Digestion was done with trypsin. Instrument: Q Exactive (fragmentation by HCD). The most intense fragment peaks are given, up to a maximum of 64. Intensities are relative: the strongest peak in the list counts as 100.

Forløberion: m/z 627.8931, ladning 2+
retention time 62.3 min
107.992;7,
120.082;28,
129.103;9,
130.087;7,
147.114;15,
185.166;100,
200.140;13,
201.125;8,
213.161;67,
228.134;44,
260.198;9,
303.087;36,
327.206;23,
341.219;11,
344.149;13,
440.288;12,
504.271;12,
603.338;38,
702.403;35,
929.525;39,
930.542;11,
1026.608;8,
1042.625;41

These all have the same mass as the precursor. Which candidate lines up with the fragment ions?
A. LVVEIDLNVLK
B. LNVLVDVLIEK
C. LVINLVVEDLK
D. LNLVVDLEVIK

Chosen: C (LVINLVVEDLK). Tally of matched b and y ions: 4 for A, 4 for B, 9 for C and 5 for D.

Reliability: 99%
Assigned peaks: 147.114 [y1], 260.198 [y2], 504.271 [y4], 603.338 [y5], 702.403 [y6], 929.525 [y8], 1042.625 [y9], 213.161 [b2], 440.288 [b4], 129.103 [y1-18], 130.087 [y1-17], 185.166 [a2], 200.140 [internal IN-28], 228.134 [internal IN], 327.206 [internal VIN], 341.219 [internal INL], 344.149 [internal VED]